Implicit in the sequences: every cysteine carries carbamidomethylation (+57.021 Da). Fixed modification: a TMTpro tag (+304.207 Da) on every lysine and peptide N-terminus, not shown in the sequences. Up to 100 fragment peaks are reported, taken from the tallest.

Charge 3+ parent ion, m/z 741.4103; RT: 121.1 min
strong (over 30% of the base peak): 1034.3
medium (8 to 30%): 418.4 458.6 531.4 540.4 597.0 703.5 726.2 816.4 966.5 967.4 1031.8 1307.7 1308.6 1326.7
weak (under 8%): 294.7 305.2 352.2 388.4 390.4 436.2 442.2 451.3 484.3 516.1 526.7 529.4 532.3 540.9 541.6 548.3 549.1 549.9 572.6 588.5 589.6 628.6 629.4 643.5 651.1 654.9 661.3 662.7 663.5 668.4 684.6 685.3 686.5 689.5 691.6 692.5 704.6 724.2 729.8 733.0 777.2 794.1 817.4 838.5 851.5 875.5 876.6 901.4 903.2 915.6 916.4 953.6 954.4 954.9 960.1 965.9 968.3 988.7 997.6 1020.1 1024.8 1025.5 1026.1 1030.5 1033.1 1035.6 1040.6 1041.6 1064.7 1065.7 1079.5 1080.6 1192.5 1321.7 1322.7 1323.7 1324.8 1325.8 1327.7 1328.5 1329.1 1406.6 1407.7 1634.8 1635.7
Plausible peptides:
  LICCDILDVLDKH (0.99)
PTMs: only the fixed ones | Chemical formula: C85[13C]14H166N20[15N]4O28S2 | Monoisotopic mass: 2221.2096 Da | Error: -0.2 ppm | Bond coverage: 12 of 12 | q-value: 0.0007 | Species: Mus musculus | Precursor neutral mass: 2221.209 Da | Specificity: one end was not made by the enzyme
Peak assignments: 588.5: y2 +KH | 703.5: y3 +D | 816.4: y4 +L | 915.6: y5 +V | 458.6: y5^2 | 1030.5: y6 +D | 903.2: y12^2 | 418.4: b1 +L | 531.4: b2 +I | 691.6: b3 +C | 851.5: b4 +C | 966.5: b5 +D | 1079.5: b6 +I | 540.4: b6^2 | 1192.5: b7 +L | 597.0: b7^2 | 1307.7: b8 +D | 1634.8: b11 +VLD | 1034.3: b12^2 +K | 390.4: a1 | 532.3: b2 iso1 | 692.5: b3 iso1 | 704.6: y3 iso1 | 817.4: y4 iso1 | 967.4: b5 iso1 | 1080.6: b6 iso1 | 1308.6: b8 iso1

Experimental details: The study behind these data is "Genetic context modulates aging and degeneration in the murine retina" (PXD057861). Derived from Mus musculus. Experimental condition: material: retina; mixed conditions: nine mouse strains at 4, 12 and 18 months, both sexes, plus pooled carrier channel. The enzyme used for digestion was trypsin. Instrument: Orbitrap Eclipse (fragmentation by CID). Fragment tolerance: 0.5 m/z.